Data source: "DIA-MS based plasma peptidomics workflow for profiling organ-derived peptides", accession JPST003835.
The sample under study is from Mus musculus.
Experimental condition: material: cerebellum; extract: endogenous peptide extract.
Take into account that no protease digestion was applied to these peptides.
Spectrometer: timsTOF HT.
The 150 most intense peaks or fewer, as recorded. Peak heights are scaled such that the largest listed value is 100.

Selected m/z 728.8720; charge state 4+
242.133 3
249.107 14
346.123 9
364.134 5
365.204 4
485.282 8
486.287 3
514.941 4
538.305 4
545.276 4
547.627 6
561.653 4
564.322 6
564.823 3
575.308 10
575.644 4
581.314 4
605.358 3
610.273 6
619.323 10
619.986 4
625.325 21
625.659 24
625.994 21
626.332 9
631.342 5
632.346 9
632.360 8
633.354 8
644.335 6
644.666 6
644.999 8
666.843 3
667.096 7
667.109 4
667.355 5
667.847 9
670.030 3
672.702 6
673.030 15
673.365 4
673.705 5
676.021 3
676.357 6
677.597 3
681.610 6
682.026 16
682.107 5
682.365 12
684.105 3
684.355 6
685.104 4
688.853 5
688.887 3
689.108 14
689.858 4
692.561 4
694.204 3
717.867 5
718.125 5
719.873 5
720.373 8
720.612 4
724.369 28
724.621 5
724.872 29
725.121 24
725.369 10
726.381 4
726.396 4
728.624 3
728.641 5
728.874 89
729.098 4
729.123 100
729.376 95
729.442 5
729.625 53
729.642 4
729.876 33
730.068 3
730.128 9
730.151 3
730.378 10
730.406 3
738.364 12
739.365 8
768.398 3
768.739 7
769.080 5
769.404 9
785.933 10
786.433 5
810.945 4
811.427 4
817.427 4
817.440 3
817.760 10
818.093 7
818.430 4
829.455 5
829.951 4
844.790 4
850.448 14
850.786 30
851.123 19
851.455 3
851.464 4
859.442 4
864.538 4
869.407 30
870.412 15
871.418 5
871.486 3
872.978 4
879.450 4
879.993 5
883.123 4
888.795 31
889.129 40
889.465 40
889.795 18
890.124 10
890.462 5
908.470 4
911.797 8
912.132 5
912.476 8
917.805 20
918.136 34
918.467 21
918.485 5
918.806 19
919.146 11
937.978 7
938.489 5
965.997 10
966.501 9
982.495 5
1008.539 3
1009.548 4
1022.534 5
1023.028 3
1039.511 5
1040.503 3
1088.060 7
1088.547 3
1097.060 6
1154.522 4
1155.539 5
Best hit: M[Oxidation]YGIIQFIGTSLLYWQLQLFGNYQ [0.40] or MYGIIQFIGTSLLYW[Oxidation]QLQLFGNYQ [0.05] or YYRRTHTANERRRRGEMRDLFE [0.05]
Observed mass: 2911.459 Da
Labelled peaks for the first candidate: parent-18^4 = 724.37, parent-17^4 = 724.62, parent^4 = 728.87, parent^4 13C = 729.12, parent^4 13C2 = 729.38, parent^4 13C3 = 729.63, b7 = 869.41, b7 13C = 870.41, b7 13C2 = 871.42, b8 = 982.50, b9 = 1039.51